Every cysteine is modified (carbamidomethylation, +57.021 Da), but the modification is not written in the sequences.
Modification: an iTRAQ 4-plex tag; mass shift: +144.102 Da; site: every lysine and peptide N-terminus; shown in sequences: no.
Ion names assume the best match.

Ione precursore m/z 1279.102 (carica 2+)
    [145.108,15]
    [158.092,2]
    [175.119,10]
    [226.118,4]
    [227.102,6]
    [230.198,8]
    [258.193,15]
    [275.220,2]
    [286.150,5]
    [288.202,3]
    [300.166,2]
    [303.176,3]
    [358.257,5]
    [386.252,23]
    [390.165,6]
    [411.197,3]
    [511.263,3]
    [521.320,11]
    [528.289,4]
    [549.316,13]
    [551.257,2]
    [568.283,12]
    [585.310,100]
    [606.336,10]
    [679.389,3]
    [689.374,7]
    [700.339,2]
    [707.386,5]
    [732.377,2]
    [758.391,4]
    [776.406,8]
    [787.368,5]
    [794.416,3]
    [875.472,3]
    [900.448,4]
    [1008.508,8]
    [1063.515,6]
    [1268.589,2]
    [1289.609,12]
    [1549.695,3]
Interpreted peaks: 175.119 -> y1 | 303.176 -> y2 | 528.289 -> y4 | 585.310 -> y5 | 700.339 -> y6 | 787.368 -> y7 | 900.448 -> y8 | 1063.515 -> y9 | 1289.609 -> y11 | 1549.695 -> y13 | 258.193 -> b1 | 386.252 -> b2 | 549.316 -> b3 | 606.336 -> b4 | 707.386 -> b5 | 794.416 -> b6 | 1008.508 -> b8 | 1268.589 -> b10 | 158.092 -> y1-NH3 | 286.150 -> y2-NH3 | 511.263 -> y4-NH3 | 568.283 -> y5-NH3 | 689.374 -> b5-H2O | 776.406 -> b6-H2O | 875.472 -> b7-H2O | 230.198 -> a1 | 358.257 -> a2 | 521.320 -> a3 | 679.389 -> a5 | 226.118 -> int(PQ) | 227.102 -> int(EP) | 390.165 -> int(PEY) | 411.197 -> int(GPQQ) | 145.108 -> cleaved tag
Peptide candidates:
#1 LQYGTSVDMEPEYISDGPQQR: near certain, 99%
PTMs: only the fixed ones
Formula: C107[13C]3H169N28[15N]O39S
Monoisotopic mass: 2556.1924 Da
Explained intensity: 95%
Cleavages seen: 16 of 20
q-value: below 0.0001
Protein match: Cytosolic 5'-nucleotidase 1B (Nt5c1b, Q91YE9)
Position in protein: 209-229
Taxon: Mus musculus
Measured neutral mass: 2556.189 Da

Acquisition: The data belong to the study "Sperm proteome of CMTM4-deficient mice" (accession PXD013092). Source species: Mus musculus. Sample details: material: sperm; itraq mix: Cmtm4 knockout and wild type. Proteolytic enzyme: trypsin. Measurements were performed with Q Exactive as the instrument.